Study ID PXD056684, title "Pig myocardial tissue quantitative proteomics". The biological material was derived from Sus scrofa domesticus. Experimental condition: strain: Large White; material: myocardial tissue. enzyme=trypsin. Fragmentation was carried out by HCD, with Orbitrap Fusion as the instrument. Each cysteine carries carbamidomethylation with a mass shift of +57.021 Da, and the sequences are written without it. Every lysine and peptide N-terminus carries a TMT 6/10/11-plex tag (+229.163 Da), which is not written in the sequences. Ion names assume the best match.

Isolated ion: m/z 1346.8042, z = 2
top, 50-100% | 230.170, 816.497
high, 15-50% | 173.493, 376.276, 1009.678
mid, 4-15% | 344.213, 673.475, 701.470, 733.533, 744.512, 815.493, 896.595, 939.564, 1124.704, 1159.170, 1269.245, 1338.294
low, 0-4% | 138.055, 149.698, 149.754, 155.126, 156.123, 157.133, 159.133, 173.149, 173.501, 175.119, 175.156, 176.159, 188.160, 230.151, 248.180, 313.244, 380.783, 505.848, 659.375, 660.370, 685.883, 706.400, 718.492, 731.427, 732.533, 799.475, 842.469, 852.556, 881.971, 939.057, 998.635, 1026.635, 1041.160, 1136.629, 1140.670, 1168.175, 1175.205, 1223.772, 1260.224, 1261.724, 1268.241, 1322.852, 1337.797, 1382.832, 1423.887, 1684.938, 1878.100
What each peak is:
376.28 → y1+
733.53 → y2+
896.60 → y3+
1009.68 → y4+
1124.70 → y5+
1223.77 → y6+
1322.85 → y7+
1423.89 → y8+
939.06 → y12++
1175.21 → y14++
344.21 → b1+
701.47 → b2+
816.50 → b3+
1026.64 → b5+
1140.67 → b6+
685.88 → b8++
842.47 → b11++
1159.17 → b14++
799.48 → b3-NH3+
673.48 → a2+
998.64 → a5+
1337.80 → parent-H2O++
1338.29 → parent-NH3++
230.17 → cleaved tag
939.56 → y12++ iso1
Top hit: NKDPLNETVVDLYKK (prob. 99%)
PTMs: only the fixed ones; Precursor mass error: -1.6 ppm; Explained intensity: 74%; Backbone bonds with an ion: 13 of 14; Precursor neutral mass: 2691.594 Da; Order taken from the database: P4-L5